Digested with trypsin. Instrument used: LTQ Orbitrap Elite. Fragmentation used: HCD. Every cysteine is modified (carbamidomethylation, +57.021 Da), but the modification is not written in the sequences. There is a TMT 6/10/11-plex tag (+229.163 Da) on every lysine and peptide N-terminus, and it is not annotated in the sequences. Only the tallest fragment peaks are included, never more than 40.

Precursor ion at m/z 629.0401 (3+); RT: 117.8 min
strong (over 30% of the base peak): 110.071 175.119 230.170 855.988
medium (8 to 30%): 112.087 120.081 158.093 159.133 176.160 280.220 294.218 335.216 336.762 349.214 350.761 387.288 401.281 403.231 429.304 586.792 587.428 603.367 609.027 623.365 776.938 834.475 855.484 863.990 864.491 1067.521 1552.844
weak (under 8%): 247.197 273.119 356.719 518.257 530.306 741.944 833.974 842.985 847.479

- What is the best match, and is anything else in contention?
  KLTPQGQRDLDR 99%

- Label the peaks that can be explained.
  175.119 y1, 403.231 y3, 518.257 y4, 587.428 b1, 294.218 b1^2+, 350.761 b2^2+, 401.281 b3^2+, 741.944 b9^2+, 158.093 y1-17, 273.119 y2-17, 1067.521 y9-17, 847.479 b11-17^2+, 623.365 precursor-17^3+, 112.087 imm R-17, 230.170 intact tag

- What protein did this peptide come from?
  Small ribosomal subunit protein eS19 (Rps19, Q9CZX8), residues 122 to 133.